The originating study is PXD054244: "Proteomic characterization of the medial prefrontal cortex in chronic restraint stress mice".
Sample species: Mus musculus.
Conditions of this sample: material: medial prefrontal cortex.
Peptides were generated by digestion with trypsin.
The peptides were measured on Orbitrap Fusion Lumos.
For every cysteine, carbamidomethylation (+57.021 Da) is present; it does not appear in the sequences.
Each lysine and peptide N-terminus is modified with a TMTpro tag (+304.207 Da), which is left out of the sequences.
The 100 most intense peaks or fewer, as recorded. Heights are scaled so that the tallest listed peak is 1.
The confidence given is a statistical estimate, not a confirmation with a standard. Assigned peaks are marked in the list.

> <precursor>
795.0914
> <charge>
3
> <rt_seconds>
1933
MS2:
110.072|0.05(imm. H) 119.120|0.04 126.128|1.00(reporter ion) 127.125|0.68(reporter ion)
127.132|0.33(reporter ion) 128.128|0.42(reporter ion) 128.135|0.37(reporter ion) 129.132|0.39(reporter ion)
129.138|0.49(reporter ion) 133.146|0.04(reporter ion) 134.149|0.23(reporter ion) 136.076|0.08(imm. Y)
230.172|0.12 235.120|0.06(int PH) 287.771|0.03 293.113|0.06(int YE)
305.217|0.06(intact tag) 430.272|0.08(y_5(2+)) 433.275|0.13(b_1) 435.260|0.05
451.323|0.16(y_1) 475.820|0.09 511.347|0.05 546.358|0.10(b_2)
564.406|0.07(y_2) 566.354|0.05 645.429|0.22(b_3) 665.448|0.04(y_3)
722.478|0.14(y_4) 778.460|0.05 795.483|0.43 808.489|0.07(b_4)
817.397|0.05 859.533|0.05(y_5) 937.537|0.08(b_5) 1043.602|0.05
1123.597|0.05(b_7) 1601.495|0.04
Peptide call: QLVYEADGCSPHGTLK
Confidence in the match: 99%
Not ruled out: none in contention
PTMs: only the fixed ones; Molecular formula: C92[13C]14H169N23[15N]4O32S; Calculated mass: 2382.2499 Da; Error: +1.0 ppm; Intensity explained: 84%; Bond coverage: 11 of 15; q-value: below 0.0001; Taxon: Mus musculus; Neutral mass: 2382.252 Da